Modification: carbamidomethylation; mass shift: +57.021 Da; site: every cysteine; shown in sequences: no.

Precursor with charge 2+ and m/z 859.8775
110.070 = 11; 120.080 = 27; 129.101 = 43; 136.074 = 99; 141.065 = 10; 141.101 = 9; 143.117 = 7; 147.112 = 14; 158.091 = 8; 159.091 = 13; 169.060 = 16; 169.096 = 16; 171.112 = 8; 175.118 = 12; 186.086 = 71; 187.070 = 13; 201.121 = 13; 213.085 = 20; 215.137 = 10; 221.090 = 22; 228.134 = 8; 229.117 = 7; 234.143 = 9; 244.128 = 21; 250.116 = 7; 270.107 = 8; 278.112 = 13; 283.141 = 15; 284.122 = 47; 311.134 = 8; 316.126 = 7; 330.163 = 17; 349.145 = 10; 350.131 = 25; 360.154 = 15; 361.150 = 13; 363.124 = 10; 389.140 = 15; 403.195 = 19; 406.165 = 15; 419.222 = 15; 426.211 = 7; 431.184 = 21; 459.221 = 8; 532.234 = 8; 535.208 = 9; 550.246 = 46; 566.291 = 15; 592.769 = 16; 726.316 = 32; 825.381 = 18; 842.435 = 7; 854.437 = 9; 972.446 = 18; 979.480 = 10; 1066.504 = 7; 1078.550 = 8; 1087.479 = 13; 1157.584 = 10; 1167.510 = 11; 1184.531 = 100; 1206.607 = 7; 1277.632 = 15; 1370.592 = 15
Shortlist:
1. ANYGEPDFVCFNASK: almost certain, 99%
Modified residues: only the fixed ones | Calculated mass: 1717.7406 Da | Mass error: -0.1 ppm | Share of listed intensity explained: 66% | Backbone bonds with an ion: 12 of 14 | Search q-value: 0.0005 | Neutral mass: 1717.740 Da | Residues whose order the peaks leave open: A1-N2, N12-A13
Fragment assignments: y1 147.112, y2 234.143, y4 419.222, y5 566.291, y6 726.316, y7 825.381, y8 972.446, y9 1087.479, y10 1184.531, y10(2+) 592.769, y12 1370.592, b2 186.086, b3 349.145, b4 406.165, b5 535.208, y1-H2O 129.101, y10-NH3 1167.510, b2-NH3 169.060, b4-NH3 389.140, a2 158.091, internal-GE 187.070, internal-PD 213.085, internal-YG 221.090, internal-NY-CO 250.116, internal-NY 278.112, internal-GEP 284.122, internal-YGE 350.131, internal-PDF 360.154, internal-PDFV 459.221, imm. F 120.080, imm. Y 136.074

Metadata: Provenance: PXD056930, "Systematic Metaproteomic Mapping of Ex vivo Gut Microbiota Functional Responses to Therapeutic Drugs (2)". The sample: organism: human gut metagenome; material: feces (ex vivo cultured gut microbiota). Digestion: trypsin. Fragmentation was carried out by HCD, with Orbitrap Exploris 480 as the instrument.